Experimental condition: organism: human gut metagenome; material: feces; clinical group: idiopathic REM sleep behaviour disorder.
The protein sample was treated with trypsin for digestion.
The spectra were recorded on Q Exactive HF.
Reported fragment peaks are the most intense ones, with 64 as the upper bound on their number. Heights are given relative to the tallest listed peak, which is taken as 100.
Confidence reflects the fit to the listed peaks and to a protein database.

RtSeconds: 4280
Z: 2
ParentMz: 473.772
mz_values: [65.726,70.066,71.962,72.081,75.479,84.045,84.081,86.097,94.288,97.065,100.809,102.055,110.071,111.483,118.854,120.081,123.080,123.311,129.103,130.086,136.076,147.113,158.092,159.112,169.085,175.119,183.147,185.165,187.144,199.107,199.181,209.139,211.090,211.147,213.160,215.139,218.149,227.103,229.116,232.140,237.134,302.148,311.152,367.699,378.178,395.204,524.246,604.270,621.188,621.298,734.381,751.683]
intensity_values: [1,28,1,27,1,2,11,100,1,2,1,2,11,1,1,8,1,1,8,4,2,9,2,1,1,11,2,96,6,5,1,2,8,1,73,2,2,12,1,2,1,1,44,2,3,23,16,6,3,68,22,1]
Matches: {"LVLPEYGR": "low, 50%", "IVLPEYGR": "low, 50%"}
These differ only by I and L, which have the same mass.
Ions assigned for the leading candidate:
imm(L/I)	86.097
a2	185.165
b2	213.160
y5	621.298
y5²⁺	311.152
imm(P)	70.066
imm(V)	72.081
y3	395.204
y6	734.381
y4	524.246
internal-PE	227.103
y1	175.119
y5-NH3	604.270
internal-PE-CO	199.107
y3-NH3	378.178
y2	232.140
imm(E)	102.055
imm(E-H2O)	84.045
imm(Y)	136.076
y1-NH3	158.092
y6²⁺	367.699
y5-H2O²⁺	302.148